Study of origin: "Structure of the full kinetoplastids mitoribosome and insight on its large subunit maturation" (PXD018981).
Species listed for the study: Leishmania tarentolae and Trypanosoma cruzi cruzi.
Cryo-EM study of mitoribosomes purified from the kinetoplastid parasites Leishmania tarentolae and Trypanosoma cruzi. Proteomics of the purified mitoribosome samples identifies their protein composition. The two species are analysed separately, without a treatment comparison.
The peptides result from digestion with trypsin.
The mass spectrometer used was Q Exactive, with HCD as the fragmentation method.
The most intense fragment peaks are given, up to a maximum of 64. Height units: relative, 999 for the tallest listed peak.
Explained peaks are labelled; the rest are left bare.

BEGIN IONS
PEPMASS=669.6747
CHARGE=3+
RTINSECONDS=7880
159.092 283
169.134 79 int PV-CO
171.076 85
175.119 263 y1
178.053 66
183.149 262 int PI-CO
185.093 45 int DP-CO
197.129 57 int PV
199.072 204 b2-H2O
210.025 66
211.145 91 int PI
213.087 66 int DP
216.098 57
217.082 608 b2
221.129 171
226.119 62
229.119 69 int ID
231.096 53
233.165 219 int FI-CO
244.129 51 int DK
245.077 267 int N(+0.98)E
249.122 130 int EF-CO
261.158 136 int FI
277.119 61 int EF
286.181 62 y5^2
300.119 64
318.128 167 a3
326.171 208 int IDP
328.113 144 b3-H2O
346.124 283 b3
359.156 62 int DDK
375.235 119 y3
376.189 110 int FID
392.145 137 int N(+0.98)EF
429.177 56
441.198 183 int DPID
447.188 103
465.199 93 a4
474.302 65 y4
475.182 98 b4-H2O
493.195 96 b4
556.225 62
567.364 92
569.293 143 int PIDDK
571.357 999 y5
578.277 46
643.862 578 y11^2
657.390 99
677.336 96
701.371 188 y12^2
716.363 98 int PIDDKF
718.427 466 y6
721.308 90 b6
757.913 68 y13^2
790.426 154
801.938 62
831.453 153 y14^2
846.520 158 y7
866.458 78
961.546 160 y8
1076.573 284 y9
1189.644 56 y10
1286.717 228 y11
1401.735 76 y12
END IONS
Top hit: TN(+0.98)EFIDPIDDKFPVSIR
Assignment confidence: 98%
Mods: deamidation on N2 | Chemical formula: C91H139N21O30 | Calculated mass: 2005.9997 Da | Matched intensity: 82% | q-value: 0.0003 | Organism: Leishmania tarentolae | Observed mass: 2006.002 Da | Order not shown by the fragments: T1-N2, S15-I16